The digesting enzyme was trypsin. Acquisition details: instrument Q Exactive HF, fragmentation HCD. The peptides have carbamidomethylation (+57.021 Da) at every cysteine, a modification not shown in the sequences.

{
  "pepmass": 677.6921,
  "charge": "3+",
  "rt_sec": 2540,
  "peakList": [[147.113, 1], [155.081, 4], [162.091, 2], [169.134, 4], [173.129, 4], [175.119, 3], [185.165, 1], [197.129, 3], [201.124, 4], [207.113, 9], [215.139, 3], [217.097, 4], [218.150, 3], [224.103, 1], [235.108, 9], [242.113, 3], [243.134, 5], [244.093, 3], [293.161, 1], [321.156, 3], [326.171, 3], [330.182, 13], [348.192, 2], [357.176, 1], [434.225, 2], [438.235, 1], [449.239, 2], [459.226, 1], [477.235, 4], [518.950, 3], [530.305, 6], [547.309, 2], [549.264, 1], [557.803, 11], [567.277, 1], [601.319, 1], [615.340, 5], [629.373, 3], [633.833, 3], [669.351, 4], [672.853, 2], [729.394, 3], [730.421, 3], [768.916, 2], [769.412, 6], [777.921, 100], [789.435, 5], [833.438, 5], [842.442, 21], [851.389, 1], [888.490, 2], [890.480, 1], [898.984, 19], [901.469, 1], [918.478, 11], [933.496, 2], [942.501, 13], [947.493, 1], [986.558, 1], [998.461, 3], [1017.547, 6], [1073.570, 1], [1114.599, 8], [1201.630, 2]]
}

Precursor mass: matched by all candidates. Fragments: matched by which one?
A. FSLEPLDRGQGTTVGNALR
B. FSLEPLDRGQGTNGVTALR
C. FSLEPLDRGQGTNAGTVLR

Answer: A (FSLEPLDRGQGTTVGNALR). In terms of matched b and y ions, the counts are 16 for A, 14 for B and 14 for C.

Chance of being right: 0.99
Peak labels: 173.129 internal-SL-CO, 175.119 y1, 201.124 internal-SL, 207.113 a2, 215.139 internal-LE-CO, 217.097 b2-H2O, 235.108 b2, 243.134 internal-LE, 326.171 internal-PLD, 330.182 b3-H2O, 348.192 b3, 449.239 a4, 459.226 b4-H2O, 477.235 b4, 530.305 y5, 615.340 y12++, 629.373 y6, 672.853 y13++, 729.394 y14++, 730.421 y7, 768.916 y15-H2O++, 769.412 y15-NH3++, 777.921 y15++, 833.438 y16-H2O++, 842.442 y16++, 888.490 y9, 890.480 y17-NH3++, 898.984 y17++, 933.496 y18-H2O++, 942.501 y18++, 1073.570 y11